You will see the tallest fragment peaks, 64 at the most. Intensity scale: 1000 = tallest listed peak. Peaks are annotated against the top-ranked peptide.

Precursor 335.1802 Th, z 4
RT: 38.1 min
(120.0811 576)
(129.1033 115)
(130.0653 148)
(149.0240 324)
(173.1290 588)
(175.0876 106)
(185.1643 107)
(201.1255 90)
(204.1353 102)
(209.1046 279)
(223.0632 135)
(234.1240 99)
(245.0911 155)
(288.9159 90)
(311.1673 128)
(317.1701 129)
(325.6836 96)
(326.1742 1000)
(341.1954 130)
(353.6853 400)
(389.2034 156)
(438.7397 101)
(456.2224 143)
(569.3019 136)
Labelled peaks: 204.1353 = y(2)+ +GK, 341.1954 = y(3)+ +H, 456.2224 = y(4)+ +D, 569.3019 = y(5)+ +I, 353.6853 = y(6)++ +H, 389.2034 = y(7)++ +A, 438.7397 = y(8)++ +V, 129.1033 = y(1)-H2O+, 245.0911 = b(2)-NH3+, 234.1240 = a(2)+, 120.0811 = imm. F
Sequences that fit:
1) NFSIVAHIDHGK (prob. 99%)
Mods: none
Formula: C60H92N18O17
Theoretical neutral mass: 1336.6888 Da
Precursor mass error: +2.2 ppm
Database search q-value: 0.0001
Protein: Elongation factor 4 (lepA, Q576S5)
Protein positions: 10-21

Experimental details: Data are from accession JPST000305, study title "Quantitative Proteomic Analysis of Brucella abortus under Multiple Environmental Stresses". Sample organism: Brucella abortus. Recorded for this sample: strain: 104-M; material: cells. Peptides were generated by digestion with trypsin. Spectra from Q Exactive.